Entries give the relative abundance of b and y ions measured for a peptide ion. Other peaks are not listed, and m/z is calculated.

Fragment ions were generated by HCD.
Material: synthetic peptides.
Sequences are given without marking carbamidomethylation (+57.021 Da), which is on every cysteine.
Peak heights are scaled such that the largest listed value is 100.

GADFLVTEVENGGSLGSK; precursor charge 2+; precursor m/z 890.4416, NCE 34
Masse 129.066 Int. 30 = b2
Masse 147.113 Int. 89 = y1
Masse 244.093 Int. 100 = b3
Masse 291.166 Int. 39 = y3
Masse 391.161 Int. 40 = b4
Masse 404.250 Int. 23 = y4
Masse 504.245 Int. 58 = b5
Masse 605.325 Int. 40 = y7
Masse 719.368 Int. 22 = y8
Masse 848.411 Int. 28 = y9
Masse 947.479 Int. 52 = y10
Masse 1076.522 Int. 27 = y11
Masse 1177.570 Int. 60 = y12
Masse 1276.638 Int. 56 = y13

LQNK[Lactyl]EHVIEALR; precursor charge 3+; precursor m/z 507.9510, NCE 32
Masse 175.119 Int. 40 = y1
Masse 242.150 Int. 34 = b2
Masse 288.203 Int. 13 = y2
Masse 343.179 Int. 4 = b5^2+
Masse 350.721 Int. 1 = y6^2+
Masse 356.193 Int. 2 = b3
Masse 359.240 Int. 24 = y3
Masse 411.709 Int. 5 = b6^2+
Masse 419.251 Int. 13 = y7^2+
Masse 461.243 Int. 5 = b7^2+
Masse 483.772 Int. 8 = y8^2+
Masse 488.283 Int. 27 = y4
Masse 556.309 Int. 3 = b4
Masse 583.830 Int. 18 = y9^2+
Masse 601.367 Int. 46 = y5
Masse 617.825 Int. 1 = b10^2+
Masse 640.852 Int. 100 = y10^2+
Masse 685.352 Int. 2 = b5
Masse 700.435 Int. 22 = y6
Masse 704.881 Int. 16 = y11^2+
Masse 822.410 Int. 1 = b6
Masse 837.494 Int. 20 = y7
Masse 921.479 Int. 1 = b7
Masse 966.537 Int. 20 = y8
Masse 1166.653 Int. 2 = y9
Masse 1234.643 Int. 1 = b10

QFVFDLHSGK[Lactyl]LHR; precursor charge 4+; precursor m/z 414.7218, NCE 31
Masse 156.593 Int. 10 = y2^2+
Masse 175.119 Int. 100 = y1
Masse 213.135 Int. 11 = y3^2+
Masse 228.138 Int. 6 = y5^3+
Masse 276.134 Int. 5 = b2
Masse 302.835 Int. 84 = y7^3+
Masse 312.178 Int. 46 = y2
Masse 313.193 Int. 24 = y4^2+
Masse 340.530 Int. 49 = y8^3+
Masse 341.703 Int. 11 = y5^2+
Masse 375.203 Int. 5 = b3
Masse 378.872 Int. 19 = y9^3+
Masse 385.219 Int. 89 = y6^2+
Masse 411.208 Int. 8 = b10^3+
Masse 425.262 Int. 26 = y3
Masse 427.895 Int. 22 = y10^3+
Masse 444.224 Int. 4 = b7^2+
Masse 453.749 Int. 83 = y7^2+
Masse 460.918 Int. 6 = y11^3+
Masse 510.291 Int. 44 = y8^2+
Masse 516.251 Int. 8 = b9^2+
Masse 522.271 Int. 4 = b4
Masse 567.804 Int. 49 = y9^2+
Masse 625.378 Int. 8 = y4
Masse 641.339 Int. 83 = y10^2+
Masse 682.399 Int. 21 = y5
Masse 769.432 Int. 50 = y6
Masse 906.490 Int. 3 = y7
Masse 1019.574 Int. 5 = y8